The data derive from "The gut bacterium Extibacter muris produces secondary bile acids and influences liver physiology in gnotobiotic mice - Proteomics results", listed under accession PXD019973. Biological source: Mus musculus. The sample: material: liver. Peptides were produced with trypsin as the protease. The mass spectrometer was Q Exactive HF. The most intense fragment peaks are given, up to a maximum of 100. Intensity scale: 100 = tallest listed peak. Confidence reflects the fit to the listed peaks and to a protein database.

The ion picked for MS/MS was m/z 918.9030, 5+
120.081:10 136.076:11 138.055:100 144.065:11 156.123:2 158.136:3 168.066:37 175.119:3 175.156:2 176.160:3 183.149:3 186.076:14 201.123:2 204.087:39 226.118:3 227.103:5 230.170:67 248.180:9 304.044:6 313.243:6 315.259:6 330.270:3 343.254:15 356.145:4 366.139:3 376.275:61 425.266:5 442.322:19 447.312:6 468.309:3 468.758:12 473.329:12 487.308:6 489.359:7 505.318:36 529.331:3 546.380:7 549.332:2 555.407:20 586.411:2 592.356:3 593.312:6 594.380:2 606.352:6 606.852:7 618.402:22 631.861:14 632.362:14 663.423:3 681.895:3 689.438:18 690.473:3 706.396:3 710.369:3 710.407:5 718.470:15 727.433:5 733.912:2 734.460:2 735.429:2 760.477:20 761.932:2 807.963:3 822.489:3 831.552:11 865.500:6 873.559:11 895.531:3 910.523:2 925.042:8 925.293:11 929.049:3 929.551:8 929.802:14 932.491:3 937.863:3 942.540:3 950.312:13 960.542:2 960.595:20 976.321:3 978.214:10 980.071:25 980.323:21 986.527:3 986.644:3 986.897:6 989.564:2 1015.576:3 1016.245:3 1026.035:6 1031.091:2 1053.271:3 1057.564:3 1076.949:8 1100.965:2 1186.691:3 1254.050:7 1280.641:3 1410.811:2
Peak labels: -
Possible peptides: no reliable match
Measured neutral mass: 4589.479 Da